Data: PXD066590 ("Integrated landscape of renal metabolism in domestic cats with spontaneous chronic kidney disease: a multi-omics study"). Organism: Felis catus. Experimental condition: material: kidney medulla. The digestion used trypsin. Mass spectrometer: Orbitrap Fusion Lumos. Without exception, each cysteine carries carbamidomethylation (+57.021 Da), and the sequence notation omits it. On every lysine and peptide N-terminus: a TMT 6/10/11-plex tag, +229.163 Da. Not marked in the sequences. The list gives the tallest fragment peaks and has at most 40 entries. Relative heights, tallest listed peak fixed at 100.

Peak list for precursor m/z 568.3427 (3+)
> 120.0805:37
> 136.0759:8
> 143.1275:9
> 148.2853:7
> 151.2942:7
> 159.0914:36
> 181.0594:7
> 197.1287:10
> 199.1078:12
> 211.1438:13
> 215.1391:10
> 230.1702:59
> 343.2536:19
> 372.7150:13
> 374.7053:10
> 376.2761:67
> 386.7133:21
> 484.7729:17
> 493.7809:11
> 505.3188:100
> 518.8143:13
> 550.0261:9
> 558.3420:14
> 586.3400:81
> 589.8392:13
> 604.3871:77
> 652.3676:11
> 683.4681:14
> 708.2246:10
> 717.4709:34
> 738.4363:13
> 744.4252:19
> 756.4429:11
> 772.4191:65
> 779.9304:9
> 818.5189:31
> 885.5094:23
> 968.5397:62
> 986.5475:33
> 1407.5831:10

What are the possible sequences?
* INEWLTLVEK, secure

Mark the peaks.
y(1) at 376.2761 | y(2) at 505.3188 | y(3) at 604.3871 | y(4) at 717.4709 | y(5) at 818.5189 | b(1) at 343.2536 | b(3) at 586.3400 | b(4) at 772.4191 | b(5) at 885.5094 | b(6) at 986.5475 | b(6)-H2O at 968.5397 | a(3) at 558.3420 | a(4) at 744.4252 | int(LT-H2O) at 197.1287 | int(LT) at 215.1391 | Imm-W at 159.0914 | intact tag at 230.1702

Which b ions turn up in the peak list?
b1, b3, b4, b5 and b6.

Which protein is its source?
AAA+ ATPase domain-containing protein (DYNC1H1, A0ABI7XU61), residues 1698 to 1707.

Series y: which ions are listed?
y1, y2, y3, y4 and y5.

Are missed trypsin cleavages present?
None were missed.